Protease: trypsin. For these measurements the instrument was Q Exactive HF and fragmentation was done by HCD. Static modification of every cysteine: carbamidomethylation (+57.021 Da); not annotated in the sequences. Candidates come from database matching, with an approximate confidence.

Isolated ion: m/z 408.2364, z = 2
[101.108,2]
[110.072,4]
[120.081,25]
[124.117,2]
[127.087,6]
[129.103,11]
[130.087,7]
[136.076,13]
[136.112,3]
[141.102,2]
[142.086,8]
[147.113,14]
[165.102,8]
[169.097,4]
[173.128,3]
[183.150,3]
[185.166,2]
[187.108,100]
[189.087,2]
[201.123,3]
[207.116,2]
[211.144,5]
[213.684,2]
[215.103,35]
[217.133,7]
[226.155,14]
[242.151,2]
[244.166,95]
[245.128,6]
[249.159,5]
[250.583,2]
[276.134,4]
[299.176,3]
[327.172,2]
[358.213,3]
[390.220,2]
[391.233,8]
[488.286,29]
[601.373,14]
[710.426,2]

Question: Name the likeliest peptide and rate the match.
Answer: DVIPFPK [near certain, 99%]

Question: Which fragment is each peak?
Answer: [(147.113, "y1+"), (244.166, "y2+"), (391.233, "y3+"), (488.286, "y4+"), (601.373, "y5+"), (215.103, "b2+"), (129.103, "y1-H2O+"), (130.087, "y1-NH3+"), (226.155, "y2-H2O+"), (187.108, "a2+"), (183.150, "int. IP-CO"), (211.144, "int. IP"), (217.133, "int. PF-CO"), (245.128, "int. PF"), (358.213, "int. IPF"), (101.108, "imm(K)"), (120.081, "imm(F)")]

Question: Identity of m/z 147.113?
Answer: For m/z 147.113, the assignment is y1+: the last residue (K), charge 1+.